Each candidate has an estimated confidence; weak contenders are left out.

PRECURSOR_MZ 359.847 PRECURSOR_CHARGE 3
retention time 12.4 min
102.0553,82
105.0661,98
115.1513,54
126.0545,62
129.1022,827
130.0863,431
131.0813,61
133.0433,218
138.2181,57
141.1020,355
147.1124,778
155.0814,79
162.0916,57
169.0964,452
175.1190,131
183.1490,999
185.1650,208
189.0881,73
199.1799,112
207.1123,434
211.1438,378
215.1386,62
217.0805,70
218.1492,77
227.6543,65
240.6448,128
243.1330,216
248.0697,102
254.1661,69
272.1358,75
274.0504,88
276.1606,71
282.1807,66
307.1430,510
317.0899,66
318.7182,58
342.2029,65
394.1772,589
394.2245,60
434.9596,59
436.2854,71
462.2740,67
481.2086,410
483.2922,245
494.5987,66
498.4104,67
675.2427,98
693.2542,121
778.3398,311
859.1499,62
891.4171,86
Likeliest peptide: APILSDSSC(+57.02)K [high]
Formula: C44H76N12O17S; Calculated mass: 1076.5172 Da; Explained intensity: 50%; Bonds covered: 6 of 9; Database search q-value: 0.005; Protein: Serine protease 1 (PRSS1, P00760); Taxon: Bos taurus; Measured neutral mass: 1076.519 Da; Stretches of unproven order: A1-P2, L4-D6
Annotation: 147.11 = y1 | 307.14 = y2 | 394.18 = y3 | 481.21 = y4 | 169.10 = b2 | 282.18 = b3 | 129.10 = y1-H2O | 130.09 = y1-NH3 | 778.34 = y7-H2O | 891.42 = y8-H2O | 141.10 = a2 | 133.04 = immonium C(cam)

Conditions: Species sampled: Homo sapiens. The protease here was trypsin. The instrument was Q Exactive, and the fragmentation method was HCD.